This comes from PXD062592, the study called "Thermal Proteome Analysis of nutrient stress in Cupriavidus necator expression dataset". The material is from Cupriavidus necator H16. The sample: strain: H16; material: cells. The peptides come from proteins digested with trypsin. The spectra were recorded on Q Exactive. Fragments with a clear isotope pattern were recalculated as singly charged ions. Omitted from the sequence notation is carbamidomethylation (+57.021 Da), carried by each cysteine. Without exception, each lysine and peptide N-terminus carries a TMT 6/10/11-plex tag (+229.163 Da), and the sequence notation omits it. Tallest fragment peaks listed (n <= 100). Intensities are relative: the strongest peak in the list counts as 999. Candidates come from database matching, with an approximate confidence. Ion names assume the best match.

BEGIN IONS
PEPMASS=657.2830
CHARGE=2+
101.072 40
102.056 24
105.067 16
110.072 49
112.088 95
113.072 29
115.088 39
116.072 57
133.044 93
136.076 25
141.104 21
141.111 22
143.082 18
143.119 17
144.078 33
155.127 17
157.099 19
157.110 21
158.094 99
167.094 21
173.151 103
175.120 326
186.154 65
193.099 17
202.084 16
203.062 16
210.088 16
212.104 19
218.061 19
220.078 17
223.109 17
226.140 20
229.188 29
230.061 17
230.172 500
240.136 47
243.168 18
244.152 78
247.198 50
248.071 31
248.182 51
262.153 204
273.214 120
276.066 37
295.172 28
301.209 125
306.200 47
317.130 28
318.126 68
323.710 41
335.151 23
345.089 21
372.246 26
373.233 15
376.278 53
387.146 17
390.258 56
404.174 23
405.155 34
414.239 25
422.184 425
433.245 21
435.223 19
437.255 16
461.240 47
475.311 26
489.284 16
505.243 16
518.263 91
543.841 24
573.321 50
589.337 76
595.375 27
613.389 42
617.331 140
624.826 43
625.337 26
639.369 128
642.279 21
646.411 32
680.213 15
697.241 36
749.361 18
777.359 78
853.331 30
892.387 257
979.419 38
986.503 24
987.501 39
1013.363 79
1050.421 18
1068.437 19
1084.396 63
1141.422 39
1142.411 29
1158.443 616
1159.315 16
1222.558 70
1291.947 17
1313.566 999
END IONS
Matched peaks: 175.120 [y1 +R], 335.151 [y2 +C], 422.184 [y3 +S], 697.241 [y5 +CD], 853.331 [y7 +GV], 1013.363 [y8 +C], 301.209 [b1 +A], 461.240 [b2 +C], 518.263 [b3 +G], 617.331 [b4 +V], 777.359 [b5 +C], 892.387 [b6 +D], 979.419 [b7 +S], 157.110 [y1-H2O], 158.094 [y1-NH3], 318.126 [y2-NH3], 404.174 [y3-H2O], 405.155 [y3-NH3], 680.213 [y5-NH3], 273.214 [a1], 433.245 [a2], 589.337 [a4], 749.361 [a5], 1313.566 [prec], 317.130 [internal-CGV], 112.088 [imm(R-NH3)], 133.044 [imm(C(cam))], 230.172 [whole tag]
Likeliest peptide: ACGVCDSCR
Conf.: 99%
Could also be: -
Chemical formula: C46[13C]4H85N16[15N]O18S3
Calculated monoisotopic mass: 1312.5525 Da